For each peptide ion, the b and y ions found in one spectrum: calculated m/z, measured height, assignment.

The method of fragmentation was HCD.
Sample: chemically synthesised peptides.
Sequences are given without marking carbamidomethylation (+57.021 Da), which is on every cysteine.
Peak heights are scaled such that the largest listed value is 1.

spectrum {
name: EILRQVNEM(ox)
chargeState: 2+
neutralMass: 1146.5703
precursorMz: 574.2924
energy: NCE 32
mass & Relative & annotation \\
982.532 & 0.41 & b8+ \\
905.451 & 0.41 & y7+ \\
853.489 & 0.66 & b7+ \\
792.367 & 0.16 & y6+ \\
739.446 & 0.36 & b6+ \\
640.378 & 0.19 & b5+ \\
512.319 & 0.11 & b4+ \\
491.769 & 0.03 & b8++ \\
409.139 & 0.14 & y3+ \\
295.096 & 0.17 & y2+ \\
243.134 & 0.16 & b2+ \\
166.053 & 1.00 & y1+ \\
}

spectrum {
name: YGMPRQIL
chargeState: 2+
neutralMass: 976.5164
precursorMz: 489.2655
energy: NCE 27
mass & Relative & annotation \\
846.429 & 0.12 & b7+ \\
814.460 & 0.44 & y7+ \\
757.439 & 0.18 & y6+ \\
733.345 & 0.15 & b6+ \\
626.398 & 1.00 & y5+ \\
605.286 & 0.02 & b5+ \\
529.346 & 0.03 & y4+ \\
423.718 & 0.02 & b7++ \\
379.223 & 0.05 & y6++ \\
367.176 & 0.07 & b6++ \\
352.133 & 0.04 & b3+ \\
313.703 & 0.05 & y5++ \\
245.186 & 0.02 & y2+ \\
221.092 & 0.30 & b2+ \\
132.102 & 0.09 & y1+ \\
}

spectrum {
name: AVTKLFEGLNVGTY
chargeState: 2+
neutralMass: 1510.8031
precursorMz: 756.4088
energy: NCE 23
mass & Relative & annotation \\
1341.705 & 0.06 & y12+ \\
1330.737 & 0.06 & b13+ \\
1229.689 & 0.31 & b12+ \\
1172.667 & 0.88 & b11+ \\
1073.599 & 0.62 & b10+ \\
999.478 & 0.12 & y9+ \\
959.556 & 0.81 & b9+ \\
852.410 & 0.25 & y8+ \\
846.472 & 0.12 & b8+ \\
789.451 & 0.94 & b7+ \\
723.367 & 0.38 & y7+ \\
671.356 & 0.19 & y12++ \\
665.872 & 0.75 & b13++ \\
660.408 & 0.56 & b6+ \\
615.348 & 0.44 & b12++ \\
586.837 & 0.62 & b11++ \\
553.262 & 0.88 & y5+ \\
537.303 & 0.56 & b10++ \\
513.340 & 0.38 & b5+ \\
439.219 & 0.50 & y4+ \\
340.150 & 1.00 & y3+ \\
283.129 & 0.94 & y2+ \\
272.160 & 0.12 & b3+ \\
182.081 & 0.94 & y1+ \\
171.113 & 0.19 & b2+ \\
}

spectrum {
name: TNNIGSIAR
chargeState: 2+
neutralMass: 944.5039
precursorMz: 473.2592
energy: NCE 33
mass & Relative & annotation \\
844.464 & 0.04 & y8+ \\
730.421 & 0.42 & y7+ \\
616.378 & 0.23 & y6+ \\
503.294 & 1.00 & y5+ \\
446.272 & 0.10 & y4+ \\
443.225 & 0.02 & b4+ \\
359.240 & 0.04 & y3+ \\
330.141 & 0.17 & b3+ \\
246.156 & 0.06 & y2+ \\
216.098 & 0.37 & b2+ \\
175.119 & 0.28 & y1+ \\
}

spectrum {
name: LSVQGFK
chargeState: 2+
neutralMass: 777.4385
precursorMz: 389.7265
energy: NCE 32
mass & Relative & annotation \\
665.362 & 1.00 & y6+ \\
578.330 & 0.42 & y5+ \\
479.261 & 0.27 & y4+ \\
351.203 & 0.46 & y3+ \\
294.181 & 0.17 & y2+ \\
240.134 & 0.02 & y4++ \\
201.123 & 0.19 & b2+ \\
147.113 & 0.37 & y1+ \\
}

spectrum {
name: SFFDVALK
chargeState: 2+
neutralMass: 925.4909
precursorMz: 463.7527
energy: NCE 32
mass & Relative & annotation \\
839.466 & 0.04 & y7+ \\
692.398 & 1.00 & y6+ \\
545.329 & 0.27 & y5+ \\
430.302 & 0.25 & y4+ \\
420.237 & 0.02 & y7++ \\
346.703 & 0.01 & y6++ \\
331.234 & 0.20 & y3+ \\
260.197 & 0.20 & y2+ \\
235.108 & 0.23 & b2+ \\
147.113 & 0.11 & y1+ \\
}

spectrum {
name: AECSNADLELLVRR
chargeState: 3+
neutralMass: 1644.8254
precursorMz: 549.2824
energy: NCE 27
mass & Relative & annotation \\
787.901 & 0.05 & y13++ \\
723.380 & 1.00 & y12++ \\
643.365 & 0.43 & y11++ \\
599.849 & 0.14 & y10++ \\
542.827 & 0.07 & y9++ \\
507.309 & 0.05 & y8++ \\
449.795 & 0.07 & y7++ \\
361.118 & 0.03 & b3+ \\
328.732 & 0.01 & y5++ \\
201.087 & 0.14 & b2+ \\
175.119 & 0.01 & y1+ \\
}